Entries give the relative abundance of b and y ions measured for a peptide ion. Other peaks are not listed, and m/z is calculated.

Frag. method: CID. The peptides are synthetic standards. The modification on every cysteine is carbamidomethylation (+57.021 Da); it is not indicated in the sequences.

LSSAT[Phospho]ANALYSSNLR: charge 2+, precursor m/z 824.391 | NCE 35
1473.662;3 = b14
1360.626;3 = y12
1289.589;7 = y11
1246.535;1 = b12
1159.503;2 = b11
1108.575;18 = y10
1072.471;8 = b10
1037.537;65 = y9
923.495;46 = y8
909.408;8 = b9
852.457;46 = y7
796.324;14 = b8
767.849;16 = y14(2+)
739.373;100 = y6
725.287;12 = b7
724.332;8 = y13(2+)
645.298;2 = y11(2+)
611.244;7 = b6
576.310;96 = y5
540.207;3 = b5
489.278;21 = y4
402.246;9 = y3
359.193;2 = b4
288.203;3 = y2

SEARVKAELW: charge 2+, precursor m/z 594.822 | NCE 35
984.547;17 = b9
972.562;3 = y8
871.463;33 = b8
745.424;3 = y6
742.421;13 = b7
671.383;33 = b6
646.356;4 = y5
551.306;2 = y9(2+)
543.289;17 = b5
518.261;4 = y4
492.777;89 = b9(2+)
486.785;100 = y8(2+)
447.224;2 = y3
444.220;9 = b4
436.235;10 = b8(2+)
371.714;2 = b7(2+)
336.195;2 = b6(2+)
318.181;22 = y2
288.119;1 = b3
217.082;8 = b2
205.097;11 = y1

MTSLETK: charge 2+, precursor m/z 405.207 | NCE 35
678.367;65 = y6
663.302;8 = b6
577.319;100 = y5
562.254;8 = b5
490.287;6 = y4
377.203;9 = y3
320.127;2 = b3
248.160;15 = y2
233.095;29 = b2
147.113;3 = y1

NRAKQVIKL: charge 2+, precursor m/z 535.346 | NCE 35
810.494;46 = b7
799.540;1 = y7
697.410;12 = b6
600.408;2 = y5
598.342;4 = b5
478.324;17 = y8(2+)
472.349;3 = y4
470.283;100 = b4
405.751;13 = b7(2+)
373.281;4 = y3
349.209;2 = b6(2+)
342.188;1 = b3
271.151;2 = b2
260.197;13 = y2